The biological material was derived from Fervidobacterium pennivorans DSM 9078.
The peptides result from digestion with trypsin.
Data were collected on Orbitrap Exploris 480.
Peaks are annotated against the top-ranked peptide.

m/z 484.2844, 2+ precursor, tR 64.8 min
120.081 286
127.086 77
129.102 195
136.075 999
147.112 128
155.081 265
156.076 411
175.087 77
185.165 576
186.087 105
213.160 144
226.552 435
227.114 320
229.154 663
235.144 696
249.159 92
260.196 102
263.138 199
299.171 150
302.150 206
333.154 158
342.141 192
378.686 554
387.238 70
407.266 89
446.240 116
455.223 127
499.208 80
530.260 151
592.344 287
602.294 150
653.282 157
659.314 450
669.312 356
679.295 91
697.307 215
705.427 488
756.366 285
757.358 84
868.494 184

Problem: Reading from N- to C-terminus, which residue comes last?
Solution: It is lysine (K).

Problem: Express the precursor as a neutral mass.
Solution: 966.554 Da, obtained as 2 × (m/z − 1.00728).

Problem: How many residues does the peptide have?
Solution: Peptide length = 8 residues.

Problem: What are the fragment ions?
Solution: y1 +K 147.112; y2 +I 260.196; y3 +F 407.266; y5 +GQ 592.344; y6 +I 705.427; y7 +Y 868.494; b2 +VY 263.138; y1-H2O 129.102; a2 235.144; internal IGQ 299.171; internal GQF 333.154; internal IGQF 446.240; imm(F) 120.081; imm(Y) 136.075

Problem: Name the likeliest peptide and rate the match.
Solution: VYIGQFIK (prob. 0.99)

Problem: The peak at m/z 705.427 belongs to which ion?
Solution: The ion y6 gives the peak at m/z 705.427; it corresponds to the last 6 residues (IGQFIK), charge 1+.

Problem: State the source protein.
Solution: Cob(I)alamin adenosyltransferase (Ferpe_1707, H9UE21), residues 41 to 48.